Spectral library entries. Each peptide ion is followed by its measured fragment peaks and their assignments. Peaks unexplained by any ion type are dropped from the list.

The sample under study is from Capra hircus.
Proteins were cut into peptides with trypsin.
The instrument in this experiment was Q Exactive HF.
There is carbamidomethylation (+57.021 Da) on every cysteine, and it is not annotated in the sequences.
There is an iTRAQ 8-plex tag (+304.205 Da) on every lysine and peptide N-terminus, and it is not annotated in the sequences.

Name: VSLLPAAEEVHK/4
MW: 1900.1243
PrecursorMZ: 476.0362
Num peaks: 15
102.055 14 immonium E
110.071 83 immonium H
240.135 25 internal PAA
294.691 36 y2++
305.209 53 tag ion
404.277 40 b1
451.316 100 y1
473.301 61 b2-H2O
491.306 59 b2
498.220 19 internal PAAEE
544.306 18 y7++
586.383 28 b3-H2O
588.371 44 y2
592.834 17 y8++
604.393 35 b3
Estimated probability: 99%

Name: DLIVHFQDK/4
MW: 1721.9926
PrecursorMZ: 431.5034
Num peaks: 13
110.071 100 immonium H
305.210 10 tag ion
350.219 10 internal IVH
420.236 92 b1
451.316 20 y1
489.770 12 y5++
505.323 11 a2
533.319 27 b2
566.340 12 y2
646.405 9 b3
694.401 8 y3
745.470 11 b4
841.473 13 y4
Estimated probability: 99%

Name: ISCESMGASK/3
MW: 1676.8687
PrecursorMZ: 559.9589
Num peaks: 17
102.055 42 immonium E
104.053 75 immonium M
133.043 28 immonium C(cam)
248.070 17 internal SC
305.209 45 tag ion
390.298 15 a1
418.293 100 b1
451.314 54 y1
487.317 25 b2-H2O
505.323 36 b2
538.346 63 y2
609.389 17 y3
665.355 21 b3
666.406 54 y4
794.396 46 b4
863.420 46 b5-H2O
881.431 45 b5
Estimated probability: 99%